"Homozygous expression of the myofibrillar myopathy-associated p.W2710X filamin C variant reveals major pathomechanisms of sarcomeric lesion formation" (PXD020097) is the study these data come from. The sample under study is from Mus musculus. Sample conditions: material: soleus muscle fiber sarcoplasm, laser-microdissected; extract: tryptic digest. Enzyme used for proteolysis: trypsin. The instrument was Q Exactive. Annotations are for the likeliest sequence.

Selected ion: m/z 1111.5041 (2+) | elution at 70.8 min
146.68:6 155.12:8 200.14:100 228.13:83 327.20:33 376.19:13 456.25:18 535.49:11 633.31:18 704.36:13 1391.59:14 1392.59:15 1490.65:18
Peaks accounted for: 633.31 (y4), 704.36 (y5 +A), 1391.59 (y11), 1490.65 (y12 +V), 228.13 (b2 +(cam)-AV), 327.20 (b3 +V), 456.25 (b4 +E), 200.14 (a2), 376.19 (internal VEF), 1392.59 (y11 isotope)
Best hit: (cam)-AVVEFEVNEDDVDAHWYK [40%]